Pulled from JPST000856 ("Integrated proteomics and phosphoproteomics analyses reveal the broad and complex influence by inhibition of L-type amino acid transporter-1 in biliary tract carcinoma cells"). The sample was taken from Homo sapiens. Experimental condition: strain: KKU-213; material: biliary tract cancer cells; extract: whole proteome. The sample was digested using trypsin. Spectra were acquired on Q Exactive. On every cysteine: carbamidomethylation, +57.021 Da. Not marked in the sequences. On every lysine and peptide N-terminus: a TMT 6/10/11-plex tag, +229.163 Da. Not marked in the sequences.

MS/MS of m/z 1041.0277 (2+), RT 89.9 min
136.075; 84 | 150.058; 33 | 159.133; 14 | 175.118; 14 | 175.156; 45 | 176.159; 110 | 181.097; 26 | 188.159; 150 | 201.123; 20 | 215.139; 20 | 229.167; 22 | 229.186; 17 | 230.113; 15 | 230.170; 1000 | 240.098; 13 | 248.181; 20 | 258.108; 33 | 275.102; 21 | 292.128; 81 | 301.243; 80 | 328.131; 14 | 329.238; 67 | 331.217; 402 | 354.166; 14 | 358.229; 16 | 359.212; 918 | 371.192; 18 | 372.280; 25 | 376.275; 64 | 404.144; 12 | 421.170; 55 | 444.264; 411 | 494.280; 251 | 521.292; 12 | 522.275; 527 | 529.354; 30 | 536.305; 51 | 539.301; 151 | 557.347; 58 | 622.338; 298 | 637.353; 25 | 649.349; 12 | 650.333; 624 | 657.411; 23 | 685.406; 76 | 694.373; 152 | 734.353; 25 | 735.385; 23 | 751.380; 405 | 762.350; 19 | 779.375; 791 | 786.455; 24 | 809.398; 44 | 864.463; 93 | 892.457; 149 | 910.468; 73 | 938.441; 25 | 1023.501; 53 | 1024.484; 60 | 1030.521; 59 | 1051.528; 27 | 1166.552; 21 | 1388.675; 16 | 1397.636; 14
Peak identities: 376.28 -> y1 +K; 536.31 -> y2 +C; 637.35 -> y3 +T; 694.37 -> y4 +G; 809.40 -> y5 +D; 938.44 -> y6 +E; 1051.53 -> y7 +L; 1166.55 -> y8 +D; 329.24 -> b1 +V; 444.26 -> b2 +D; 557.35 -> b3 +I; 685.41 -> b4 +Q; 786.46 -> b5 +T; 1030.52 -> b7 +ED; 301.24 -> a1; 529.35 -> a3; 657.41 -> a4; 230.17 -> tag ion
Candidate: VDIQTEDLEDGTCK, 0.99
Theoretical neutral mass: 2080.0400 Da; Precursor error: +0.4 ppm; Intensity explained: 28%; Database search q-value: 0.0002; Protein match: Filamin-B (FLNB, O75369); Protein's organism: Homo sapiens; Observed mass: 2080.041 Da; Order not fixed by the main ion series: none